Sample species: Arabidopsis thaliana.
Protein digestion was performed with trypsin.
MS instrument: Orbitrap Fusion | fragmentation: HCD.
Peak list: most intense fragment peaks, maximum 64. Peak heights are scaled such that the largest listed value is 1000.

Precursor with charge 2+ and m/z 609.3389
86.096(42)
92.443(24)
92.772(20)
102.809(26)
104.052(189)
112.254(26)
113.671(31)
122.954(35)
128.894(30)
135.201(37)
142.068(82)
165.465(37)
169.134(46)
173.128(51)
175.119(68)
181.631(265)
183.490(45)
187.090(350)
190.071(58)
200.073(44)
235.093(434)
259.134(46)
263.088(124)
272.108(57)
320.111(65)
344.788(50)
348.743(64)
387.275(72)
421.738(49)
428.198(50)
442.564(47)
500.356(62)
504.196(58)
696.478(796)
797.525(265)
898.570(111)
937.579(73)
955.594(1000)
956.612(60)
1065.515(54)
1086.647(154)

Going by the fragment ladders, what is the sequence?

The precursor appears at m/z 609.3389 with charge 2+; its neutral mass is 1216.663 Da.

In the y series, reading runs from the C-terminus and begins at water plus a proton (19.018):
y1 175.119: +156.101 = R
y3 387.275: +212.156 = a gap that may be L/I + V (this step gives no order)
y4 500.356: +113.081 = L/I
y6 696.478: +196.122 = a gap that may be P + V (this step gives no order)
y7 797.525: +101.047 = T
y8 898.570: +101.045 = T
y9 955.594: +57.024 = G
From: last y ion; to: whole peptide (MH+); difference: 262.08 = a gap that may be D + F, or D + M(+15.99), or M + M (this step gives no order)

b-ion ladder, read starting at the N-terminus, from a single proton (1.007):
b2 263.088: +262.081 = a gap that may be D + F, or D + M(+15.99), or M + M (this step gives no order)
b3 320.111: +57.023 = G

Reading, N- to C-terminus: [gap 262.081]GTT[gap 196.122]L[gap 212.156]R (unresolved stretches are given as masses). L = Leu or Ile.

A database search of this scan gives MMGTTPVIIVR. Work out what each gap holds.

262.081: MM, 262.081 by calculation
196.122: PV, 196.121 by calculation
212.156: IV, 212.152 by calculation
Whole peptide: calculated 1216.667 Da, measured 1216.663.

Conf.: 99%
Ions assigned: 175.119 = y(1) +R; 387.275 = y(3) +IV; 500.356 = y(4) +I; 696.478 = y(6) +PV; 348.743 = y(6)^2; 797.525 = y(7) +T; 898.570 = y(8) +T; 955.594 = y(9) +G; 263.088 = b(2) +MM; 320.111 = b(3) +G; 937.579 = y(9)-H2O; 504.196 = b(5)-H2O; 235.093 = a(2); 86.096 = Imm-L/I; 104.052 = Imm-M